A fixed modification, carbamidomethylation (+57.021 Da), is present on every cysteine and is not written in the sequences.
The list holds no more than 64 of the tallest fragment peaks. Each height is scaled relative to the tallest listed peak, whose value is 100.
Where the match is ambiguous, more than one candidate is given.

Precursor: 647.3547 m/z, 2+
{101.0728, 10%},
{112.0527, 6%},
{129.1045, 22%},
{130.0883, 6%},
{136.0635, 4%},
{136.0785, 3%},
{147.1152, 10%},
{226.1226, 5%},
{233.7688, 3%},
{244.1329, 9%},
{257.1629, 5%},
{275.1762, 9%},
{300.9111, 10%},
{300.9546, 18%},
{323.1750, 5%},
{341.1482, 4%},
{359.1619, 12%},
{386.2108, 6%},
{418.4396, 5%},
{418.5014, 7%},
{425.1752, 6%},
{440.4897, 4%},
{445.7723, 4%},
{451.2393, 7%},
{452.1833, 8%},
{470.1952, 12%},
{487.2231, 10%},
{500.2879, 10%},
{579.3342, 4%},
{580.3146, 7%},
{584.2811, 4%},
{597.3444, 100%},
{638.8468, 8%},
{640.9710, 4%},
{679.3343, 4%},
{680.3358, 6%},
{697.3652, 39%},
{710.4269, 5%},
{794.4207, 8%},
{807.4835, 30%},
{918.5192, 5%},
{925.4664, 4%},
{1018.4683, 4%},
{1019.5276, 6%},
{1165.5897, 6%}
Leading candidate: KDDQPLPPQQK, probability 99%
Error: +17.3 ppm; Matched intensity: 79%; Order not shown by the fragments: P8-Q9
Annotated peaks: 597.3444: y5 | 697.3652: b6 | 807.4835: y7 | 129.1045: y1-H2O | 359.1619: b3 | 470.1952: b4-NH3 | 101.0728: immonium Q | 147.1152: y1 | 500.2879: y4 | 487.2231: b4 | 244.1329: b2 | 275.1762: y2 | 638.8468: p-NH3²⁺ | 794.4207: b7 | 580.3146: y5-NH3 | 451.2393: int. PPQQ | 130.0883: y1-NH3 | 386.2108: y3-NH3 | 1165.5897: y10 | 680.3358: b6-NH3 | 1019.5276: b9 | 226.1226: b2-H2O | 710.4269: y6 | 918.5192: y8-NH3 | 323.1750: int. PPQ | 257.1629: y2-H2O | 341.1482: b3-H2O | 584.2811: b5

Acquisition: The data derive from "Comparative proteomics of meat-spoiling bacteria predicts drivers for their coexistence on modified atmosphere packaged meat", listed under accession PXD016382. Sample details: material: bacterial cells; medium: meat simulation medium; time: exponential growth phase. The sample was digested using trypsin. The mass spectrometer used was Q Exactive HF-X, with HCD as the fragmentation method.